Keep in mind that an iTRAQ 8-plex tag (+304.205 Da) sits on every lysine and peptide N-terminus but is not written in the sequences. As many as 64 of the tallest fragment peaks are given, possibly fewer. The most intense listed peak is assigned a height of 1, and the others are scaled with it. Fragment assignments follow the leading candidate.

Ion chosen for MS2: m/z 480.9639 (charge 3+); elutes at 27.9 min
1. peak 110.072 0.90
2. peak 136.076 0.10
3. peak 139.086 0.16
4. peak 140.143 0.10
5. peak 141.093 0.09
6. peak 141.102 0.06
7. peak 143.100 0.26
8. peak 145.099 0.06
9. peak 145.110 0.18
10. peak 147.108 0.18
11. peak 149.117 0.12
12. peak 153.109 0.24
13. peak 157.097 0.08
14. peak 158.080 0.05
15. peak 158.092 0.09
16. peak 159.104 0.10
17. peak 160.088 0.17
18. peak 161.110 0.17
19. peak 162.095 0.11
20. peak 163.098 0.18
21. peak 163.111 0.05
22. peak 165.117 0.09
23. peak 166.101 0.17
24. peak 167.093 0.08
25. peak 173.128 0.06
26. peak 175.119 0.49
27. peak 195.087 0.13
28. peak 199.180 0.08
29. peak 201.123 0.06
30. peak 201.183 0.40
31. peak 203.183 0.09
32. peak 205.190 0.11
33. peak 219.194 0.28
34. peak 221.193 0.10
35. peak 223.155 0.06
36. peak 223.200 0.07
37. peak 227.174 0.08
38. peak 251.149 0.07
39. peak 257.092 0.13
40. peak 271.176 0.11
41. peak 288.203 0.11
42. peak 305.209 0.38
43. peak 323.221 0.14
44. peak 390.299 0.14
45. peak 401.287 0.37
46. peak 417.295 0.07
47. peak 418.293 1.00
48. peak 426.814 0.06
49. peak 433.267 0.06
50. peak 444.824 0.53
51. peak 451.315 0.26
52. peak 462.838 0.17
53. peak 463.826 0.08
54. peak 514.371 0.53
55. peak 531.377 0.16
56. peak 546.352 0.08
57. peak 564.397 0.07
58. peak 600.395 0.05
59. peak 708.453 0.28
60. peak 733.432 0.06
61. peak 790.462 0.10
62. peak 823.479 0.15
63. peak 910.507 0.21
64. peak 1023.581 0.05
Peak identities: y1 (451.315), y4 (708.453), y5 (823.479), y6 (910.507), y7 (1023.581), b1 (418.293), b2 (531.377), b4 (733.432), b3-H2O (600.395), a1 (390.299), cleaved tag (305.209)
Assignment: LLSDLSGK
ID confidence: leaning, 80%
Other candidates: IISLDGSK (doubtful, 10%)

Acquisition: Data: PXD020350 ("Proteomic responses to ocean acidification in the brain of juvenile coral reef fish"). The analysed material came from Acanthochromis polyacanthus. Sample details: material: whole brain; time: juvenile, 5 weeks old; extract: protein, tryptic peptides, SCX fractionated; mixed channels: control and elevated CO2 (short-term, long-term, inter-generational) for sensitive and tolerant parental phenotypes. The digestion used trypsin. Mass spectrometer used: Q Exactive HF.